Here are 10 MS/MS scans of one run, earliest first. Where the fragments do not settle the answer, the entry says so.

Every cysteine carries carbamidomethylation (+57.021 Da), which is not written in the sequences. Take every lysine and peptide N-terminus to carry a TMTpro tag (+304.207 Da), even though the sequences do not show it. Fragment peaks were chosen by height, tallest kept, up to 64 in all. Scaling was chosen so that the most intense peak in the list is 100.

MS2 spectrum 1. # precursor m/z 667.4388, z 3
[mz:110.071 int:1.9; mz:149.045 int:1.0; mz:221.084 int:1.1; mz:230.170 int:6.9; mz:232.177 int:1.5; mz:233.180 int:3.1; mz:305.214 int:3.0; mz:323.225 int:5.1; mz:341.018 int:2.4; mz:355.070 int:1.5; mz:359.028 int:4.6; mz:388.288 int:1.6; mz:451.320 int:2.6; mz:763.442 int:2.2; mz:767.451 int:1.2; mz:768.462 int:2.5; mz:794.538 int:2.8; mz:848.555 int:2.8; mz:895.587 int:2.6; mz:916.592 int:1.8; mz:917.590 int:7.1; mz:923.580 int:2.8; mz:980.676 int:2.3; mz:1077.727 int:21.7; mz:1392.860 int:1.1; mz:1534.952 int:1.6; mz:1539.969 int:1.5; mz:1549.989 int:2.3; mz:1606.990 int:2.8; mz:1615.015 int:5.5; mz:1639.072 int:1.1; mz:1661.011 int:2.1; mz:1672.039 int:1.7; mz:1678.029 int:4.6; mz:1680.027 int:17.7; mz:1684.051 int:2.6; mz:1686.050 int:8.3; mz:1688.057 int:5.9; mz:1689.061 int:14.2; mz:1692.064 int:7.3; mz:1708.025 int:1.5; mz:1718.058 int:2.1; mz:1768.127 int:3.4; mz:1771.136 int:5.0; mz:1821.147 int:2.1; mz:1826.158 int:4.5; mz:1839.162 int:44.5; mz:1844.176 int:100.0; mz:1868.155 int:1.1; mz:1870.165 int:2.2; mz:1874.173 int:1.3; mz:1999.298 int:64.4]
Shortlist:
1) GKEPPKK, probability 0.90
Monoisotopic mass: 1999.2936 Da
Precursor error: +0.5 ppm
Intensity explained: 10%
Backbone bonds with an ion: 5 of 6
Order taken from the database: P5-K6
Ions assigned: 305.214: whole tag | 451.320: y1 | 794.538: b2 | 895.587: a3 | 923.580: b3 | 980.676: y3 | 1077.727: y4 | 1549.989: b6 | 1639.072: y6

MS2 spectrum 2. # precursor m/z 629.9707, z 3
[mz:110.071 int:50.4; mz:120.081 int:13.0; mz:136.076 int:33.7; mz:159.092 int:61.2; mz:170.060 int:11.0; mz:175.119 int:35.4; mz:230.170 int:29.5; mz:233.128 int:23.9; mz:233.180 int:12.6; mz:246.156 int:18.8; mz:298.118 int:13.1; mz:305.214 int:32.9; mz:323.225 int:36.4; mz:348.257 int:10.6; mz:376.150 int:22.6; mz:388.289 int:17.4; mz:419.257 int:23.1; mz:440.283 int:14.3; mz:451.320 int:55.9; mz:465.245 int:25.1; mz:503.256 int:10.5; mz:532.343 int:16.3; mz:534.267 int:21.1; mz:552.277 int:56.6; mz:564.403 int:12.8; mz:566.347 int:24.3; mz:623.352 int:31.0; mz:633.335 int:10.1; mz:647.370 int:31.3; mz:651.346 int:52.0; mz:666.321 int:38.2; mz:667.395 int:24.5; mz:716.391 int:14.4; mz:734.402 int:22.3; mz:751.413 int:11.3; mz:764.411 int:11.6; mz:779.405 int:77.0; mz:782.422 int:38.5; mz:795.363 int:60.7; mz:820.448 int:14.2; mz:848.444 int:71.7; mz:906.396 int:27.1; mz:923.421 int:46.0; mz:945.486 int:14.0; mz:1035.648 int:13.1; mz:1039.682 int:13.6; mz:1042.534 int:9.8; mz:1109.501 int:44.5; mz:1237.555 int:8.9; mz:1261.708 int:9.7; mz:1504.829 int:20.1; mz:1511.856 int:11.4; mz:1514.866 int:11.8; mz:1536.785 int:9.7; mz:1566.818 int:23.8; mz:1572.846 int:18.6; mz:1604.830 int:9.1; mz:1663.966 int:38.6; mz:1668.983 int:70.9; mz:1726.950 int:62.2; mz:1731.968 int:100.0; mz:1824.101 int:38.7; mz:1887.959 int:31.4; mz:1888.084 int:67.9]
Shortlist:
1) CSVQWQEYQEAR, probability 0.99
Monoisotopic mass: 1886.8906 Da
Precursor error: -0.2 ppm
Intensity explained: 37%
Backbone bonds with an ion: 10 of 11
Order taken from the database: Q9-E10
Ions assigned: 136.076: imm Y | 159.092: imm W | 175.119: y1 | 246.156: y2 | 305.214: whole tag | 465.245: b1 | 503.256: y4 | 534.267: b2-H2O | 552.277: b2 | 623.352: a3 | 633.335: b3-H2O | 651.346: b3 | 666.321: y5 | 751.413: a4 | 779.405: b4 | 795.363: y6 | 906.396: y7-NH3 | 923.421: y7 | 1109.501: y8 | 1237.555: y9

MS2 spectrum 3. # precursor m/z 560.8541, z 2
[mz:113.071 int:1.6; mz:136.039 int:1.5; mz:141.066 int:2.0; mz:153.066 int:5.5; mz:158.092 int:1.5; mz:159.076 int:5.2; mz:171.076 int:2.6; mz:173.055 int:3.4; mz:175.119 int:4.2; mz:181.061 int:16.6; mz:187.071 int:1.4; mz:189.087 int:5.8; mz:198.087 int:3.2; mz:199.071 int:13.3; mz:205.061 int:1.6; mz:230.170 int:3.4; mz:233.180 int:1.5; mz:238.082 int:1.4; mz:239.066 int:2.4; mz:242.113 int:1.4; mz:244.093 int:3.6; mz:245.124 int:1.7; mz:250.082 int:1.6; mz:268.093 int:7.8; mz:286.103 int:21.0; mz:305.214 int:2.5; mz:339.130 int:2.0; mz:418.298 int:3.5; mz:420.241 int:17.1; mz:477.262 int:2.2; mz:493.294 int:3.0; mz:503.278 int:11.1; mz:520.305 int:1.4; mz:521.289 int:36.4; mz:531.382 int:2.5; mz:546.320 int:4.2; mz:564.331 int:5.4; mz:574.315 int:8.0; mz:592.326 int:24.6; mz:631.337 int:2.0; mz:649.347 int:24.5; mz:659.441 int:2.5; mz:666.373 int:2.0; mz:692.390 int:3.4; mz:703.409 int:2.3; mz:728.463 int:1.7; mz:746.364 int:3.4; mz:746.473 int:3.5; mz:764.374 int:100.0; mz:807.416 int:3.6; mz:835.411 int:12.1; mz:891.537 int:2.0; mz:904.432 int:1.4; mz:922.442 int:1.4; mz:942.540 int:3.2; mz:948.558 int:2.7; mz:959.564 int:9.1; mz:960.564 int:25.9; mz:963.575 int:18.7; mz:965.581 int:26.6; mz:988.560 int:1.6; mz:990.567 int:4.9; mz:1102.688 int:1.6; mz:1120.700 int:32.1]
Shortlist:
1) LLQSISR, probability 0.65
2) LLQSLSR, probability 0.25
The sequence fits with Ile and with Leu.
Ions assigned (first sequence): 158.092: y1-NH3 | 175.119: y1 | 245.124: y2-NH3 | 305.214: whole tag | 418.298: b1 | 531.382: b2 | 659.441: b3 | 703.409: y6 | 728.463: b4-H2O | 746.473: b4 | 1120.700: parent

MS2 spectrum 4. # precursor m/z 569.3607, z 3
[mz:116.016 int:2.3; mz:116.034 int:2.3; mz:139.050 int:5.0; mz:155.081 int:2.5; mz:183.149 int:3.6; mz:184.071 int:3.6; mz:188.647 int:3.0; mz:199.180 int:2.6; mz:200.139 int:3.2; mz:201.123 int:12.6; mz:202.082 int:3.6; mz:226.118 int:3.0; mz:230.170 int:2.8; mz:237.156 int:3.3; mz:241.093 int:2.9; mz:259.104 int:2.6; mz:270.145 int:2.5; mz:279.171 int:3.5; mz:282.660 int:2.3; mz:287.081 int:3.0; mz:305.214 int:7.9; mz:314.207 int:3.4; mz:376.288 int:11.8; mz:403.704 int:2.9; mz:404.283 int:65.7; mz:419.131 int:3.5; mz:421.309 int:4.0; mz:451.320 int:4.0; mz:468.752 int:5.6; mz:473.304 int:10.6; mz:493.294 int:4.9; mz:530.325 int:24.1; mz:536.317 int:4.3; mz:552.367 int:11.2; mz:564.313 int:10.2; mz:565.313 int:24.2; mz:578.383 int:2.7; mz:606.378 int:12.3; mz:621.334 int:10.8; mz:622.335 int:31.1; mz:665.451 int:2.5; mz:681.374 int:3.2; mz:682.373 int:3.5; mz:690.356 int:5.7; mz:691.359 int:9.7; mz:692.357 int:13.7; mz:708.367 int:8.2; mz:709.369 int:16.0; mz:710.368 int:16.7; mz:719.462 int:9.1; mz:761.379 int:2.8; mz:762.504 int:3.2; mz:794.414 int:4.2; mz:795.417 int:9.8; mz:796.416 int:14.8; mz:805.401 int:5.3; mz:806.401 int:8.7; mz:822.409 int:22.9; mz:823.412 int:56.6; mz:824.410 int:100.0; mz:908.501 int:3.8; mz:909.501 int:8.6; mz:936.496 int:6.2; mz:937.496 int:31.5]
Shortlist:
1) STLIPAGPITK, probability 0.90
Monoisotopic mass: 1705.0635 Da
Precursor error: -1.9 ppm
Intensity explained: 8%
Backbone bonds with an ion: 7 of 10
Order taken from the database: S1-T2, P5-G7
Ions assigned: 305.214: whole tag | 451.320: y1 | 493.294: b2 | 552.367: y2 | 578.383: a3 | 606.378: b3 | 665.451: y3 | 719.462: b4 | 762.504: y4

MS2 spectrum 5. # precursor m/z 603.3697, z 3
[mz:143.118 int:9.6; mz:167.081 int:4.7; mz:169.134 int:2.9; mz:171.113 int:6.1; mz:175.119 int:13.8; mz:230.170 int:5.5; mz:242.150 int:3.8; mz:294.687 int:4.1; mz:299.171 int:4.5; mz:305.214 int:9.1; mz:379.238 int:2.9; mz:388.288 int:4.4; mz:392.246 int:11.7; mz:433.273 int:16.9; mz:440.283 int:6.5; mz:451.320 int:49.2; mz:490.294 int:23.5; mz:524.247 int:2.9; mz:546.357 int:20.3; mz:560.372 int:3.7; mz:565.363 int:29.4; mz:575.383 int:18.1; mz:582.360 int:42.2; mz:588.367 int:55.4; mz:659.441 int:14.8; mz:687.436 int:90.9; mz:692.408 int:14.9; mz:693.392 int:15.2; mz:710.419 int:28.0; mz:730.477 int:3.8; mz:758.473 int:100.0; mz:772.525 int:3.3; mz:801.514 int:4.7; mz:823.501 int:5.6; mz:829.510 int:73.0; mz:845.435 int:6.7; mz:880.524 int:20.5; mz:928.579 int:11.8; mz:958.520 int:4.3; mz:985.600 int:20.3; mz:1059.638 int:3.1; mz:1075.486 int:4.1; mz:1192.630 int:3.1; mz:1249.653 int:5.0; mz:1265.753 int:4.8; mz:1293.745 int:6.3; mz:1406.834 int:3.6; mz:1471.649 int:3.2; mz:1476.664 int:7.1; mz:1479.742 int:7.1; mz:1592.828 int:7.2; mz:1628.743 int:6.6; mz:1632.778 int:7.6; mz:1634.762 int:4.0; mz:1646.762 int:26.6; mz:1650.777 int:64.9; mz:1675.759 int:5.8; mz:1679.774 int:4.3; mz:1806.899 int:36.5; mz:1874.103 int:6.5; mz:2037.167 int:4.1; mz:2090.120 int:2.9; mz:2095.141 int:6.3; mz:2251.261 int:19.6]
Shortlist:
1) SPVVAAVGIQMK, probability 0.99
Monoisotopic mass: 1807.0887 Da
Precursor error: -0.8 ppm
Intensity explained: 59%
Backbone bonds with an ion: 10 of 11
Order taken from the database: P2-V3
Ions assigned: 143.118: int(VA-CO) | 171.113: int(VA) | 242.150: int(IQ) | 299.171: int(GIQ) | 305.214: whole tag | 392.246: b1 | 451.320: y1 | 560.372: a3 | 582.360: y2 | 588.367: b3 | 659.441: a4 | 687.436: b4 | 692.408: y3-H2O | 693.392: y3-NH3 | 710.419: y3 | 730.477: a5 | 758.473: b5 | 801.514: a6 | 823.501: y4 | 829.510: b6 | 880.524: y5 | 928.579: b7 | 985.600: b8

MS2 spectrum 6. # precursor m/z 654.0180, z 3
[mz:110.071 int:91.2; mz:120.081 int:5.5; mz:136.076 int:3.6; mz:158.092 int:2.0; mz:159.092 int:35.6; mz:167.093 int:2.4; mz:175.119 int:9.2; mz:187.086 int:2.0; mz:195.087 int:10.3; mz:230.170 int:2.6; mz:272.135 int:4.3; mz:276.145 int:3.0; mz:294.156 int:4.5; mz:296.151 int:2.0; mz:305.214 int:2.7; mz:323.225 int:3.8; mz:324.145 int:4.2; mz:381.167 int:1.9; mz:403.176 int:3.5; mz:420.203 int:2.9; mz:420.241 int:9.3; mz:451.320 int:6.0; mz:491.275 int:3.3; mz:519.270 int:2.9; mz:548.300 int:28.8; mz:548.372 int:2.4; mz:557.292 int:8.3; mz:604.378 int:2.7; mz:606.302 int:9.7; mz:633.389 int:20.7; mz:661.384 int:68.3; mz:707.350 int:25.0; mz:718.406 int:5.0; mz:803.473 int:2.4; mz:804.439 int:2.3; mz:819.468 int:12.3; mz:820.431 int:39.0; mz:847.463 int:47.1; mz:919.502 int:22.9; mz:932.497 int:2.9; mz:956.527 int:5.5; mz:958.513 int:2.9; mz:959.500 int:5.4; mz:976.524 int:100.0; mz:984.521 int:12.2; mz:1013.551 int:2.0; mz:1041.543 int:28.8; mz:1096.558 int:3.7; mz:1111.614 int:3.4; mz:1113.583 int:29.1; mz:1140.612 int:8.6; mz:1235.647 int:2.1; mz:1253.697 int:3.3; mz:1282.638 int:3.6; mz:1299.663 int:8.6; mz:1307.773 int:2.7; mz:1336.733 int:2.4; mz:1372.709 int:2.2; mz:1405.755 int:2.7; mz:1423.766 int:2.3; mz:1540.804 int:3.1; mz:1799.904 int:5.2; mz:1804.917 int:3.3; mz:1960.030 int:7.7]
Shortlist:
1) DAGLWHGVLTSVMNR, probability 0.99
Monoisotopic mass: 1959.0321 Da
Precursor error: +0.0 ppm
Intensity explained: 91%
Backbone bonds with an ion: 13 of 14
Order taken from the database: M13-N14
Ions assigned: 110.071: imm H | 158.092: y1-NH3 | 159.092: imm W | 167.093: int(HG-CO) | 175.119: y1 | 195.087: int(HG) | 272.135: y2-NH3 | 294.156: int(HGV) | 296.151: int(WH-CO) | 305.214: whole tag | 324.145: int(WH) | 381.167: int(WHG) | 403.176: y3-NH3 | 420.203: y3 | 420.241: b1 | 491.275: b2 | 519.270: y4 | 548.300: b3 | 557.292: y10^2 | 606.302: y5 | 633.389: a4 | 661.384: b4 | 707.350: y6 | 819.468: a5 | 820.431: y7 | 847.463: b5 | 919.502: y8 | 956.527: a6 | 958.513: y9-H2O | 959.500: y9-NH3 | 976.524: y9 | 984.521: b6 | 1013.551: a7 | 1041.543: b7 | 1096.558: y10-NH3 | 1113.583: y10 | 1140.612: b8 | 1253.697: b9 | 1282.638: y11-NH3 | 1299.663: y11 | 1336.733: b10-H2O | 1423.766: b11-H2O | 1540.804: y14 | 1960.030: parent

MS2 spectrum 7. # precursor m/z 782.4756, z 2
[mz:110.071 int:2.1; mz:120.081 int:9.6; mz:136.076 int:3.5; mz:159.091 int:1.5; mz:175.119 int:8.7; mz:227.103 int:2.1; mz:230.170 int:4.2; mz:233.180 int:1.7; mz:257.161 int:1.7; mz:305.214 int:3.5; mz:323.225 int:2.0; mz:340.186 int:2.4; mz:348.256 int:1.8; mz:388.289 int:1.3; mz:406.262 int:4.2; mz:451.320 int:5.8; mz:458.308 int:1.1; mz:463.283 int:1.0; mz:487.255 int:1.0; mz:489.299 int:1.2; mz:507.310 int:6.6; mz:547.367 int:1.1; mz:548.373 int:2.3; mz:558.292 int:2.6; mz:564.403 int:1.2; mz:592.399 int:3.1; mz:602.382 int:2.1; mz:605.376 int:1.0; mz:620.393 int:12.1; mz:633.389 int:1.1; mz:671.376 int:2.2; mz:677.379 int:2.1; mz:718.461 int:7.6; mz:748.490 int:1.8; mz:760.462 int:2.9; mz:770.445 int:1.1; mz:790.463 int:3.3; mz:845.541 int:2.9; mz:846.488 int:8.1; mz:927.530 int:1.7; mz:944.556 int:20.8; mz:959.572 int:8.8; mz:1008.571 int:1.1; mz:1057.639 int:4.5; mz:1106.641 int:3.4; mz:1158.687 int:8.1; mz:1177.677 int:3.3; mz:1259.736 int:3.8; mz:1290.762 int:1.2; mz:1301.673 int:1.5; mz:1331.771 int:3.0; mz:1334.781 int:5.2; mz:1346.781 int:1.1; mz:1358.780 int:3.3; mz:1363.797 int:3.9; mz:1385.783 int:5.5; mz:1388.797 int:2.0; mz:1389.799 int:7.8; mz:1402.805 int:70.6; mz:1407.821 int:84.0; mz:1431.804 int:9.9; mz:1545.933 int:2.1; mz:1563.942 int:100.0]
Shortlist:
1) TTIPELFAIVR, probability 0.99
Monoisotopic mass: 1562.9357 Da
Precursor error: +0.6 ppm
Intensity explained: 48%
Backbone bonds with an ion: 9 of 10
Order taken from the database: P4-E5
Ions assigned: 120.081: imm F | 175.119: y1 | 257.161: y2-NH3 | 305.214: whole tag | 340.186: int(IPE) | 406.262: b1 | 458.308: y4 | 487.255: int(PELF) | 489.299: b2-H2O | 507.310: b2 | 558.292: int(PELFA) | 592.399: a3 | 602.382: b3-H2O | 605.376: y5 | 620.393: b3 | 671.376: int(PELFAI) | 718.461: y6 | 846.488: b5 | 927.530: y8-NH3 | 944.556: y8 | 959.572: b6 | 1057.639: y9 | 1106.641: b7 | 1158.687: y10 | 1177.677: b8 | 1290.762: b9 | 1563.942: parent

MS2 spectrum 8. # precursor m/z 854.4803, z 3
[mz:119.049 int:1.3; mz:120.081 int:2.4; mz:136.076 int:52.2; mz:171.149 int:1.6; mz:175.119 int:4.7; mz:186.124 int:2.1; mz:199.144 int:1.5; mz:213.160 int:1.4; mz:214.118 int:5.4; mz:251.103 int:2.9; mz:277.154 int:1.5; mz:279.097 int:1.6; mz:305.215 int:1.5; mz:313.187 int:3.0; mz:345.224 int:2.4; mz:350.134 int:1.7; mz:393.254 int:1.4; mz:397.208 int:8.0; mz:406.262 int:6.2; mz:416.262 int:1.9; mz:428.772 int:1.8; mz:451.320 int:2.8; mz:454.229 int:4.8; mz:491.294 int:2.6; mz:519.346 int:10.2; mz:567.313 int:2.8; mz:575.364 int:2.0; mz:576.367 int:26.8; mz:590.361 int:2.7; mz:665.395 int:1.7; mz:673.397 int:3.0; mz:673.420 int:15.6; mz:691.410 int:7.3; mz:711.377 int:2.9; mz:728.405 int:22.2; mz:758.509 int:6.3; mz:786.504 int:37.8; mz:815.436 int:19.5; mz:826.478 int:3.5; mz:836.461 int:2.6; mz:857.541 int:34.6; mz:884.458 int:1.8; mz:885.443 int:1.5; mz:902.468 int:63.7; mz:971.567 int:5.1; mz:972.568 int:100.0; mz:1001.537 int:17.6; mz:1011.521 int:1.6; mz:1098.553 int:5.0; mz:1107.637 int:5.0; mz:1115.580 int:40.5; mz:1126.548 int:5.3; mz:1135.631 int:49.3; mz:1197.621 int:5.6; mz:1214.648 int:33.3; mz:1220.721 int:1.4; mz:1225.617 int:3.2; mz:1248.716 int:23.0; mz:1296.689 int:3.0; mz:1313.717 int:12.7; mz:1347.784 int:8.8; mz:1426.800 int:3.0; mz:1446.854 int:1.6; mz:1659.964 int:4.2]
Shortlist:
1) TLGPLADYLVVNVSSPNTAGLR, probability 0.99
Monoisotopic mass: 2560.4185 Da
Precursor error: +0.2 ppm
Intensity explained: 92%
Backbone bonds with an ion: 18 of 21
Order taken from the database: P16-T18, G20-L21
Ions assigned: 136.076: imm Y | 171.149: int(VV-CO) | 175.119: y1 | 186.124: int(VN-CO) | 199.144: int(VV) | 213.160: int(LV) | 214.118: int(VN) | 251.103: int(DY-CO) | 277.154: int(YL) | 279.097: int(DY) | 305.215: whole tag | 313.187: int(VVN) | 345.224: y3 | 350.134: int(ADY) | 397.208: int(PLAD) | 406.262: b1 | 416.262: y4 | 519.346: b2 | 576.367: b3 | 673.420: b4 | 711.377: y7-NH3 | 728.405: y7 | 758.509: a5 | 786.504: b5 | 815.436: y8 | 857.541: b6 | 884.458: y9-H2O | 885.443: y9-NH3 | 902.468: y9 | 972.568: b7 | 1001.537: y10 | 1098.553: y11-NH3 | 1107.637: a8 | 1115.580: y11 | 1135.631: b8 | 1197.621: y12-NH3 | 1214.648: y12 | 1220.721: a9 | 1248.716: b9 | 1296.689: y13-NH3 | 1313.717: y13 | 1347.784: b10 | 1426.800: y14 | 1446.854: b11 | 1659.964: b13

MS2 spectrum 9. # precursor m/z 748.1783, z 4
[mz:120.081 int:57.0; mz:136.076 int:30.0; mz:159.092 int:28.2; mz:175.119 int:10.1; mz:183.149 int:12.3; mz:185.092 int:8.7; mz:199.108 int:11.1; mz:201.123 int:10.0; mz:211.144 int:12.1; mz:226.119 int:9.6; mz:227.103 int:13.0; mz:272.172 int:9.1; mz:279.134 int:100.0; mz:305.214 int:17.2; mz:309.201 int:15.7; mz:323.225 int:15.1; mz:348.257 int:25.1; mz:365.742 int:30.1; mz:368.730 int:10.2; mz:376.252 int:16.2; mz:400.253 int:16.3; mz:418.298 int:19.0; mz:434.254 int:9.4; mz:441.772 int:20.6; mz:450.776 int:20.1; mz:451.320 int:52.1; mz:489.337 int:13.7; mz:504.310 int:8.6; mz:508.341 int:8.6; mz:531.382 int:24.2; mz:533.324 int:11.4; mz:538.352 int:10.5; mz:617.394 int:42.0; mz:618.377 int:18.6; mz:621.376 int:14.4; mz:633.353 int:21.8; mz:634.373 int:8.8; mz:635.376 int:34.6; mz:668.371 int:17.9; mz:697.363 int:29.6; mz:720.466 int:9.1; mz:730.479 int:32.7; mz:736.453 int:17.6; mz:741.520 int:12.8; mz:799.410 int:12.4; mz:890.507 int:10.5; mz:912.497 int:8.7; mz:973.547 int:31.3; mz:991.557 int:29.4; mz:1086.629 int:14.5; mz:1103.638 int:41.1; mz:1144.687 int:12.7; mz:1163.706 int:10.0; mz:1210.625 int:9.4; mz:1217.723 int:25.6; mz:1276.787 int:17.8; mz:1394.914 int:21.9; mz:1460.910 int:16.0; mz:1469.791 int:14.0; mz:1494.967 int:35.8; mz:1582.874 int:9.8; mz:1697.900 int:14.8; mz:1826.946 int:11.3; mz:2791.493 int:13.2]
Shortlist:
1) LLPIDGANDLFFQPPPLTPTSK, probability 0.90
Monoisotopic mass: 2988.6821 Da
Precursor error: +0.7 ppm
Intensity explained: 19%
Backbone bonds with an ion: 8 of 21
Order taken from the database: P3-I4, D5-Q13, P15-T18, P19-T20
Ions assigned: 120.081: imm F | 305.214: whole tag | 368.730: y4^2 | 418.298: b1 | 451.320: y1 | 531.382: b2 | 538.352: y2 | 621.376: y9^2 | 736.453: y4 | 741.520: b4 | 1144.687: y8

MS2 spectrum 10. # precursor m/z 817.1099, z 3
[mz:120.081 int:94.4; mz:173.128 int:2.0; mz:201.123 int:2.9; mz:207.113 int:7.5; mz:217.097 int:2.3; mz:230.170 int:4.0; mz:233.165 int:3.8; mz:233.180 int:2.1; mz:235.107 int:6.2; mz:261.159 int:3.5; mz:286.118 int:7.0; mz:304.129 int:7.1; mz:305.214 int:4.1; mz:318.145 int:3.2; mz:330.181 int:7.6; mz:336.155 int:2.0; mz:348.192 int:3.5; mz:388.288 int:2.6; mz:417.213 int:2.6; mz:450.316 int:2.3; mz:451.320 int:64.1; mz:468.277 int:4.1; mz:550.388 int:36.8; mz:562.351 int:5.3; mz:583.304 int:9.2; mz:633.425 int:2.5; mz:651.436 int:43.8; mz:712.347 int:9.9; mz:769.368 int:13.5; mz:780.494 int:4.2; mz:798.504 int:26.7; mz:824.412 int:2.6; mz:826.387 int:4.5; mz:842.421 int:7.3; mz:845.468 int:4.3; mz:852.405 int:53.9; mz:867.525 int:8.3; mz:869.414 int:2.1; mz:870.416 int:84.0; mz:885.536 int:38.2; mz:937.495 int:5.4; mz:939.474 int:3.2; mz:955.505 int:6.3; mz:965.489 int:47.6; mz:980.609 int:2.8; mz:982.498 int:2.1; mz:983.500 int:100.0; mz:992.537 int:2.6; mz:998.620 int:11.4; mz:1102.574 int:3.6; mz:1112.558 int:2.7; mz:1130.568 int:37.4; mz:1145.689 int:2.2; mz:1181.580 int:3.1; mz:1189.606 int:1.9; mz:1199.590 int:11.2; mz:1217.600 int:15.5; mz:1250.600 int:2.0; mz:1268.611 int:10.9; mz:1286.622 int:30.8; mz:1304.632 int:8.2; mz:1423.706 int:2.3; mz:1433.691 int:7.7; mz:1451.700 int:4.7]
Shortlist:
1) YDEGTLFSSFLSFTVK, probability 0.99
Monoisotopic mass: 2448.3074 Da
Precursor error: +0.2 ppm
Intensity explained: 92%
Backbone bonds with an ion: 15 of 15
Order taken from the database: none
Ions assigned: 120.081: imm F | 173.128: int(LS-CO) | 201.123: int(LS) | 207.113: int(FS-CO) | 217.097: int(FS-H2O) | 233.165: int(LF-CO) | 235.107: int(FS) | 261.159: int(LF) | 305.214: whole tag | 318.145: int(SFT-H2O) | 330.181: int(LFS-H2O) | 336.155: int(SFT) | 348.192: int(LFS) | 451.320: y1 | 468.277: b1 | 550.388: y2 | 583.304: b2 | 633.425: y3-H2O | 651.436: y3 | 712.347: b3 | 769.368: b4 | 780.494: y4-H2O | 798.504: y4 | 842.421: a5 | 852.405: b5-H2O | 867.525: y5-H2O | 870.416: b5 | 885.536: y5 | 955.505: a6 | 965.489: b6-H2O | 980.609: y6-H2O | 983.500: b6 | 998.620: y6 | 1102.574: a7 | 1112.558: b7-H2O | 1130.568: b7 | 1145.689: y7 | 1189.606: a8 | 1199.590: b8-H2O | 1217.600: b8 | 1286.622: b9-H2O | 1304.632: b9 | 1423.706: a10 | 1433.691: b10-H2O | 1451.700: b10

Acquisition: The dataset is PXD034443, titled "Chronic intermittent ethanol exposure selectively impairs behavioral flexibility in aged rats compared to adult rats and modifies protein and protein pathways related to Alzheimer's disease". Species: Rattus norvegicus. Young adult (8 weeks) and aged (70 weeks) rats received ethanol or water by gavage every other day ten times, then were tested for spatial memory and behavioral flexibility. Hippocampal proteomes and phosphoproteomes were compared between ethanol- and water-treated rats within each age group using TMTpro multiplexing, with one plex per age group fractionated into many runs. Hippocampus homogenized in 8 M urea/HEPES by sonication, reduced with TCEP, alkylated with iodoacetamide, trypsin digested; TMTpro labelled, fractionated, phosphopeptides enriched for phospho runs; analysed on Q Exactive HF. The sample: material: hippocampus; time: young adult (8 weeks old at start); tmt mix: ethanol gavage and water gavage rats; fraction: 17. Proteolysis: trypsin. Spectra were acquired on Q Exactive HF.